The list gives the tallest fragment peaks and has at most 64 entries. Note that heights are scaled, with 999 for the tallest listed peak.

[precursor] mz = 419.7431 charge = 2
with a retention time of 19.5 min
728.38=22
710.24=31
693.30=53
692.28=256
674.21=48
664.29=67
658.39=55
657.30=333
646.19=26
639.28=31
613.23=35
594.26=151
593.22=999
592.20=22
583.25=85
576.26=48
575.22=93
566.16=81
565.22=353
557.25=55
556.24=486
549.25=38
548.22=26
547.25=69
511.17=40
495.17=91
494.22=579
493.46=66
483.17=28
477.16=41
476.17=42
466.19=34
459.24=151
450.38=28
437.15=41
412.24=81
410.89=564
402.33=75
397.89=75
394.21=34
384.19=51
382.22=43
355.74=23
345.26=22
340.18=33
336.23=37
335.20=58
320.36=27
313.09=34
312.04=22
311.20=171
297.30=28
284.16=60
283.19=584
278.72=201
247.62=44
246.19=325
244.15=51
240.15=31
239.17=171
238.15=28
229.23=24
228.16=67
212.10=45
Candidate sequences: unassigned

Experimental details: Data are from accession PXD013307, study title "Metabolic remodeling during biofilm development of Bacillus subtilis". Origin (species): Bacillus subtilis subsp. subtilis NCIB 3610 = ATCC 6051 = DSM 10. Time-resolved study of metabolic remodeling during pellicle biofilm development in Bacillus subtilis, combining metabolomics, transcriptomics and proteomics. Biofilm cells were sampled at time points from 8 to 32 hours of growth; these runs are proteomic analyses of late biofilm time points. Peptides were generated by digestion with trypsin. The experiment used HCD for fragmentation. Fragment masses are of low resolution, good to about 0.5 m/z.